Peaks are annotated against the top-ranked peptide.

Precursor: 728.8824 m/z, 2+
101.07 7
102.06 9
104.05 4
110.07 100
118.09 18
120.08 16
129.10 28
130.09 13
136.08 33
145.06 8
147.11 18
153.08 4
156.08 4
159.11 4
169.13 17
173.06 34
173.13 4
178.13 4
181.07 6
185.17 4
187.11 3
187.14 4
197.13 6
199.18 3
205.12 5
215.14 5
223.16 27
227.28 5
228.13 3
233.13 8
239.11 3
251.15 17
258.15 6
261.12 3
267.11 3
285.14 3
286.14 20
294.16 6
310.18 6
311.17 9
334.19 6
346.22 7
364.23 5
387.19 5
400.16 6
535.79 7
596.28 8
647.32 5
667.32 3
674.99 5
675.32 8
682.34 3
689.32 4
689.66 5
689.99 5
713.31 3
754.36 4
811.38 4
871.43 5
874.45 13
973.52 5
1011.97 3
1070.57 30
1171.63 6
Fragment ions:
y1 +K	147.11
y5	647.32
y7 +NI	874.45
y8 +V	973.52
y9 +P	1070.57
y9^2+	535.79
y10 +T	1171.63
b1 +(+43.01)-E	173.06
b2 +I	286.14
b3 +T	387.19
y1-H2O	129.10
y1-NH3	130.09
a1	145.06
a2	258.15
int. PVN	311.17
int. PVNIEE	682.34
immonium E	102.06
Proposed sequence: (+43.01)-EITPVNIEEELK
P(correct): 0.90
Modified residues: carbamylation on the N-terminus | Formula: C63H105N15O24 | Precursor mass error: +3.1 ppm | Bond coverage: 7 of 11 | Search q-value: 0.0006

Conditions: Digestion: trypsin. Fragmentation technique: HCD.